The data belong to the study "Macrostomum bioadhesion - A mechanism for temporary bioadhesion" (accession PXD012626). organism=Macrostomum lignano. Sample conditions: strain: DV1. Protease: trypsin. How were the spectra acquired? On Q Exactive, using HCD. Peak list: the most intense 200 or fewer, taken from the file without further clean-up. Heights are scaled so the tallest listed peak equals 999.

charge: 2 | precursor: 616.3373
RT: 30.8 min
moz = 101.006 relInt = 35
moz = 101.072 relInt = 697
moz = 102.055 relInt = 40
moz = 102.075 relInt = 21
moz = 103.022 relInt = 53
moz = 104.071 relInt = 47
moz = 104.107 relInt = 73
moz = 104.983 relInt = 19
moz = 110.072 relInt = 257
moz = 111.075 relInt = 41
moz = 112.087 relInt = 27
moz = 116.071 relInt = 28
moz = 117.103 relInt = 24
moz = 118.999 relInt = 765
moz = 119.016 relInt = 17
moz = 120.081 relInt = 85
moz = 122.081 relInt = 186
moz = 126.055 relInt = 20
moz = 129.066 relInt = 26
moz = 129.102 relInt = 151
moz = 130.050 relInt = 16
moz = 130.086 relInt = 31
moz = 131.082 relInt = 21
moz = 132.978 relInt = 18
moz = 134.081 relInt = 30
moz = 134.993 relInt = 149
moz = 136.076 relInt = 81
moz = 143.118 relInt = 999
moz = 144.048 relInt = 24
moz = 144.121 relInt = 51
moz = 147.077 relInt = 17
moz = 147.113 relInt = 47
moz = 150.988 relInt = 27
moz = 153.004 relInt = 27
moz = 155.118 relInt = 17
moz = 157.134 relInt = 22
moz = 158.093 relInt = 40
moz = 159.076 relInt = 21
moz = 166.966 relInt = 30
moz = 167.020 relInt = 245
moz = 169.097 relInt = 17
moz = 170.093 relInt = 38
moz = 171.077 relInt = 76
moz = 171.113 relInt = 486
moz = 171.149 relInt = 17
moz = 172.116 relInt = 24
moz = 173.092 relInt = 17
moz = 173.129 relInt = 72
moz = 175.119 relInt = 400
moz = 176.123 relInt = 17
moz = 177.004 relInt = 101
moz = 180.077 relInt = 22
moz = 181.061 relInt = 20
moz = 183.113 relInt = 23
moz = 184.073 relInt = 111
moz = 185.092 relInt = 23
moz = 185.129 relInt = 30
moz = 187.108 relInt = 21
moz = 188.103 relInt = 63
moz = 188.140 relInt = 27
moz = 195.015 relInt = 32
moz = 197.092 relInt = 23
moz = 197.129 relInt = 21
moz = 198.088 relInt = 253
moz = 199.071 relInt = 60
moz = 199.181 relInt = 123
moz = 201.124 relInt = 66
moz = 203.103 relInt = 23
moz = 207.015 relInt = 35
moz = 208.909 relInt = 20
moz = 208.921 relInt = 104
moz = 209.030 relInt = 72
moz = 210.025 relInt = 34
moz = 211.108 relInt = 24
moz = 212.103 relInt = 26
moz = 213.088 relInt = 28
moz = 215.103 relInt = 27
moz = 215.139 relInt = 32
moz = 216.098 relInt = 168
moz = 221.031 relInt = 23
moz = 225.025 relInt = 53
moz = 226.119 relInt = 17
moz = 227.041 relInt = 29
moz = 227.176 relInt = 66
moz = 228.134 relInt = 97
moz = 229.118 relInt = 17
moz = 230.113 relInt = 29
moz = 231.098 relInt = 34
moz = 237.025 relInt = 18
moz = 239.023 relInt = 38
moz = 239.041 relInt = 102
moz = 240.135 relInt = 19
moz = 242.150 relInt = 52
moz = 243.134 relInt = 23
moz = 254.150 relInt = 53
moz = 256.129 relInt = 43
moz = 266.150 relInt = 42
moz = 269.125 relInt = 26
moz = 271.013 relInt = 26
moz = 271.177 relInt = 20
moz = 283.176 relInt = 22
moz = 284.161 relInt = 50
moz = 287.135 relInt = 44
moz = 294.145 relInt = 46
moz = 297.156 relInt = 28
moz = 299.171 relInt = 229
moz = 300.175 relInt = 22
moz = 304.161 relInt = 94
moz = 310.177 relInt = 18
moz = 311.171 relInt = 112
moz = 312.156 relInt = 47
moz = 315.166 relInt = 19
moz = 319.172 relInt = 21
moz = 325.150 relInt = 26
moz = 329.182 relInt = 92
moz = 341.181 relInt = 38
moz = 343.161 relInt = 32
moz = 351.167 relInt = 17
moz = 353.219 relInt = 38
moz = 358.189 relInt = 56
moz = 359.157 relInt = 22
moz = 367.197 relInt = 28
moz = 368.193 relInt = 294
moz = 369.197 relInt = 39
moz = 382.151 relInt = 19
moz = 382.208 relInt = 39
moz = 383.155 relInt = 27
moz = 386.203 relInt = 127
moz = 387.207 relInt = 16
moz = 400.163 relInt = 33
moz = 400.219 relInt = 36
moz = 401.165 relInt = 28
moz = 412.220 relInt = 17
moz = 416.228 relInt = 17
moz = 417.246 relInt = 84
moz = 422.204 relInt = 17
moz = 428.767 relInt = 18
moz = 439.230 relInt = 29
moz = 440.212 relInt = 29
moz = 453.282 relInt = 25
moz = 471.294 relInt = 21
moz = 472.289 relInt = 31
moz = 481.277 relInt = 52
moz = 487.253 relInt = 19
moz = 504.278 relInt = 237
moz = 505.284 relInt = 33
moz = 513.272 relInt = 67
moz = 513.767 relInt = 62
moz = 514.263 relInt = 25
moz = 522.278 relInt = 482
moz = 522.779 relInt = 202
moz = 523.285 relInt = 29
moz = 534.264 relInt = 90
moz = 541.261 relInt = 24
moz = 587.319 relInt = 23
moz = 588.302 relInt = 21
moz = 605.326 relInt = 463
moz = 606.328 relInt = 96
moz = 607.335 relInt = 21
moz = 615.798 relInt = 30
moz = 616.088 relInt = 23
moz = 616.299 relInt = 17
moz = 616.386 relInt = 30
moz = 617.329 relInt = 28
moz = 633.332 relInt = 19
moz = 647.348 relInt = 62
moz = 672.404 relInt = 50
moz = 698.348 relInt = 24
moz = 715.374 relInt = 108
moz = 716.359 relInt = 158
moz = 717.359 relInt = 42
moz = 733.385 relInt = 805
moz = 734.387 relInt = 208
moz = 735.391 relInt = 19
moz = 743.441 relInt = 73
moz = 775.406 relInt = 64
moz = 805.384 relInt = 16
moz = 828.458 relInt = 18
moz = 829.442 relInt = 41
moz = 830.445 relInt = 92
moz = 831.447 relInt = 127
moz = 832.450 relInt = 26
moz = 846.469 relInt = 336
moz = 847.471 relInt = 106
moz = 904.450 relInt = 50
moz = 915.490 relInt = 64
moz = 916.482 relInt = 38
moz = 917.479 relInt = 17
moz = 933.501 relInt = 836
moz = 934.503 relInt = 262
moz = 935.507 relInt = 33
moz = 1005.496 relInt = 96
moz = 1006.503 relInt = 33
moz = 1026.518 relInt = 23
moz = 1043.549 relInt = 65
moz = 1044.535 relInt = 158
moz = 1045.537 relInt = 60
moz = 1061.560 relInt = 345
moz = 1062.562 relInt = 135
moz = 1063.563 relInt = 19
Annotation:
mz,ion
143.118,a2
933.501,y8
733.385,y6
101.072,imm. Q
171.113,b2
522.278,y9-H2O++
605.326,y5
175.119,y1
1061.560,y9
846.469,y7
368.193,b4-H2O
934.503,y8 13C
198.088,internal QS-H2O
504.278,y4
299.171,b3
734.387,y6 13C
522.779,y9-H2O++ 13C
216.098,internal QS
716.359,y6-NH3
1044.535,y9-NH3
1062.562,y9 13C
386.203,b4
311.171,internal QSI-H2O
715.374,y6-H2O
847.471,y7 13C
228.134,internal VQ
606.328,y5 13C
304.161,y2
329.182,internal QSI
417.246,y3
173.129,internal SI-CO
201.124,internal SI
1043.549,y9-H2O
915.490,y8-H2O
188.103,internal QS-CO
1045.537,y9-NH3 13C
358.189,y6-H2O++
242.150,internal IQ
481.277,b5-H2O
144.121,a2 13C
287.135,y2-NH3
717.359,y6-NH3 13C
829.442,y7-NH3
102.055,imm. E
158.093,y1-NH3
369.197,b4-H2O 13C
916.482,y8-NH3
400.219,y3-NH3
505.284,y4 13C
935.507,y8 13C2
215.139,internal LE-CO
523.285,y9-H2O++ 13C2
230.113,internal QT
297.156,internal VQS-H2O
367.197,y6++
112.087,imm. R-NH3
212.103,internal QT-H2O
172.116,b2 13C
183.113,internal SI-H2O
243.134,internal LE
587.319,y5-H2O
300.175,b3 13C
102.075,imm. Q 13C
588.302,y5-NH3
607.335,y5 13C2
271.177,a3
315.166,internal VQS
1063.563,y9 13C2
735.391,y6 13C2
487.253,y4-NH3
828.458,y7-H2O
917.479,y8-NH3 13C
176.123,y1 13C
387.207,b4 13C
Candidate: AVQSIQTSLER
ID confidence: 0.99
Next best: none
Formula: C51H90N16O19
Calculated monoisotopic mass: 1230.6568 Da
Precursor mass error: +2.6 ppm
Backbone bonds with an ion: 9 of 10
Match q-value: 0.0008